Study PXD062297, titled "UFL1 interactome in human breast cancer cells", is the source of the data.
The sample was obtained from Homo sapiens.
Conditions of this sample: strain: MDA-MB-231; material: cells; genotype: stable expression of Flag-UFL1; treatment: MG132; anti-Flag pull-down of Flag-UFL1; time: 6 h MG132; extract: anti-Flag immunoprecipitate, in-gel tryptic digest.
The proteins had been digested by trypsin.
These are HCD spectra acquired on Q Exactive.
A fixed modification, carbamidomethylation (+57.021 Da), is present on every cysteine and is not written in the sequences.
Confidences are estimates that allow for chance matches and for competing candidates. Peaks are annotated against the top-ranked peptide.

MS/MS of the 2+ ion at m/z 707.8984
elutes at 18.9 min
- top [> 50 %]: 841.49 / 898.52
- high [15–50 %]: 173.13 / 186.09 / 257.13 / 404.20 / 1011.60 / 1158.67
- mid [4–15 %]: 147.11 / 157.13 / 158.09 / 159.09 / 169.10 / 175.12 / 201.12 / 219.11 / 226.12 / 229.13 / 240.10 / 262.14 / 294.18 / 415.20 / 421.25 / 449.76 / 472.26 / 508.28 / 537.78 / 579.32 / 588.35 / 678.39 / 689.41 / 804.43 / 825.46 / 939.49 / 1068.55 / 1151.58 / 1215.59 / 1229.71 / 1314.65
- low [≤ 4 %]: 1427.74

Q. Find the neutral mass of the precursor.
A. From (m/z − 1.00728) × 2 we get 1413.782 Da.

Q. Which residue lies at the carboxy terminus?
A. R, arginine.

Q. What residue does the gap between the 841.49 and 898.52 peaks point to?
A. The gap comes to 57.03. The residue that fits is glycine (G), residue mass 57.02.

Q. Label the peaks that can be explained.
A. 158.09: a2, 175.12: y1, 186.09: b2, 219.11: AF internal, 229.13: a3, 240.10: b3-NH3, 257.13: b3, 404.20: b4, 421.25: y8 2+, 449.76: y9 2+, 588.35: y5, 841.49: y8, 898.52: y9, 1011.60: y10, 1158.67: y11, 1229.71: y12

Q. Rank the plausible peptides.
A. NAAFLGPGVLQATR
Assignment confidence: high